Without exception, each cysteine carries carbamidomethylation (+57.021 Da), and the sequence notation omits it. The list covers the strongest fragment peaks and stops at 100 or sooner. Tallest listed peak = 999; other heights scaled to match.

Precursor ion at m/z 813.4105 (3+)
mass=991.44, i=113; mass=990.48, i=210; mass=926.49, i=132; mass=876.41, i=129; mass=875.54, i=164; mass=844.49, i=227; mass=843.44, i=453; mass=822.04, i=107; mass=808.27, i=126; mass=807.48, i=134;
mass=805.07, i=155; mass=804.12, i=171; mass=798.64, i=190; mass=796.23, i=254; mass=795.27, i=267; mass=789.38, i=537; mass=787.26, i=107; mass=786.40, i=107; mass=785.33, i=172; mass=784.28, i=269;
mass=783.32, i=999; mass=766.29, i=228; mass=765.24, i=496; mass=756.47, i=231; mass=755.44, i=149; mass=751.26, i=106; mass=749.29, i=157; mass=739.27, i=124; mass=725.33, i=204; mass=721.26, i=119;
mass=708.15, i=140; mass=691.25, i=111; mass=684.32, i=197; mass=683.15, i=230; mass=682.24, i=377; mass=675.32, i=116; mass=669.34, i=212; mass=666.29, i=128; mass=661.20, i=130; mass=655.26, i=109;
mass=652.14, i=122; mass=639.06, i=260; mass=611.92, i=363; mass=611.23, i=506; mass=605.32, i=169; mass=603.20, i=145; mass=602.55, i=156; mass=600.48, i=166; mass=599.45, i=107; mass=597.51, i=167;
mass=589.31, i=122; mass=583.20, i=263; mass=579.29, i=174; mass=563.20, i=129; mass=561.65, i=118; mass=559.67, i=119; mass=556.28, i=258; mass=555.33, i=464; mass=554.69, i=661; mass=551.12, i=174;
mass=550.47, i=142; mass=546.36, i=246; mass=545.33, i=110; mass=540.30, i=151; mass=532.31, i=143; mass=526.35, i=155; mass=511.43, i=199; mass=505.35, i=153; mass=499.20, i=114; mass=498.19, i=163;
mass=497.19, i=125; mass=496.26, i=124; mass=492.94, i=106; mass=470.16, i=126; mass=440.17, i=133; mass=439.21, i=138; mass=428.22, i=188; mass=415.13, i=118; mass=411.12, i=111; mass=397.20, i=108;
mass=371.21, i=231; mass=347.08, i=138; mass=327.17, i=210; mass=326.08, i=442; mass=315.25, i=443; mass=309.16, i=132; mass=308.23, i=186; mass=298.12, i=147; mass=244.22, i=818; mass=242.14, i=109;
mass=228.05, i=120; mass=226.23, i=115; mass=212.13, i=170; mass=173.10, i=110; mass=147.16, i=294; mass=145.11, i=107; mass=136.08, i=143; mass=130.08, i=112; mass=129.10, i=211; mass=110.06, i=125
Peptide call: VAHCDVTPNNLVQM(+15.99)SSIQLAPK 0.99
Molecular formula: C103H172N30O34S2
Calculated monoisotopic mass: 2437.2094 Da
Precursor mass error: +0.1 ppm
Cleavages seen: 15 of 21
From protein: SPOC domain-containing protein 1 (Spocd1, B1ASB6)
Position in protein: 484-505
Organism: Mus musculus
Measured neutral mass: 2437.210 Da
Stretches of unproven order: V1-H3, C4-D5, P8-N10, V12-Q13
Peak assignments: 110.06: imm(H) | 129.10: y_1-H2O | 147.16: y_1 | 244.22: y_2 | 298.12: y_3-NH3 | 308.23: b_3 | 315.25: y_3 | 428.22: y_4 | 554.69: b_10(2+) | 556.28: y_5 | 583.20: b_5 | 611.23: b_11(2+) | 669.34: y_6 | 682.24: b_6 | 756.47: y_7 | 765.24: b_7-H2O | 766.29: b_7-H2O+i | 783.32: b_7 | 784.28: b_7+i | 789.38: b_14-H2O(2+) | 798.64: b_14(2+) | 843.44: y_8 | 844.49: y_8+i | 990.48: y_9 | 991.44: y_9+i

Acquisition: The material is from Mus musculus. The sample: material: foetal testis; time: embryonic day 16.5; genotype: Spocd1 HA-tagged (Spocd1HA/+); treatment: benzonase; extract: anti-HA immunoprecipitation. Enzyme used for proteolysis: trypsin. The instrument in this experiment was Orbitrap Fusion Lumos; ions were fragmented by HCD. The fragment scans are low resolution (about ±0.5 m/z).